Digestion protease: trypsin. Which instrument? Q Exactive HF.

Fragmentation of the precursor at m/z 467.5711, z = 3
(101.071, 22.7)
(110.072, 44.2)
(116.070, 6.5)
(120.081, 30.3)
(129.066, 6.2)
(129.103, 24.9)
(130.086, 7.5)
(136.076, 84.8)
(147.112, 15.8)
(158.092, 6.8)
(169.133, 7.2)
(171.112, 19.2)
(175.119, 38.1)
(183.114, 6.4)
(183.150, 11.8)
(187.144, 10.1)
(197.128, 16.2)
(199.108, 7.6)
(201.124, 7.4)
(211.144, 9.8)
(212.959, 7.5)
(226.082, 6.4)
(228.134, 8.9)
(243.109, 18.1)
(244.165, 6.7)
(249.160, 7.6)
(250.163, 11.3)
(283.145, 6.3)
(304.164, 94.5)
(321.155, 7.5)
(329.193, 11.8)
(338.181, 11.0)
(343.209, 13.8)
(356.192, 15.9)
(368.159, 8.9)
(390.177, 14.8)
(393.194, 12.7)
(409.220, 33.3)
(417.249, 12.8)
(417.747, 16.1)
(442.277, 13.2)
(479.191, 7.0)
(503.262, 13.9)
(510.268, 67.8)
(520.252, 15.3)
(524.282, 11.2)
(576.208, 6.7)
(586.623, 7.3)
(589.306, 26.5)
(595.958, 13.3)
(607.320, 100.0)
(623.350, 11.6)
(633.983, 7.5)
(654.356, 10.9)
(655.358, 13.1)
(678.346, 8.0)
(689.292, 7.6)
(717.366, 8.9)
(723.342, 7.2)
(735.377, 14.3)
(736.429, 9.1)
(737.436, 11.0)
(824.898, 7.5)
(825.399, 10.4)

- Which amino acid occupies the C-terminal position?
  Arginine, symbol R.

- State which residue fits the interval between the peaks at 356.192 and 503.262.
  The match is phenylalanine (F): gap 147.070, residue mass 147.068.

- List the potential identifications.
  * INQFYGAPTAYR | 99%

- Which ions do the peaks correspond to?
  101.071 -> imm. Q, 120.081 -> imm. F, 129.066 -> int. GA, 136.076 -> imm. Y, 158.092 -> y1-NH3+, 171.112 -> int. PT-CO, 175.119 -> y1+, 199.108 -> int. PT, 228.134 -> b2+, 243.109 -> int. NQ, 304.164 -> y5++, 321.155 -> y2-NH3+, 338.181 -> y2+, 356.192 -> b3+, 368.159 -> int. FYG, 390.177 -> int. NQF, 409.220 -> y3+, 503.262 -> b4+, 510.268 -> y4+, 589.306 -> y5-H2O+, 607.320 -> y5+, 717.366 -> y7-H2O+, 723.342 -> b6+, 735.377 -> y7+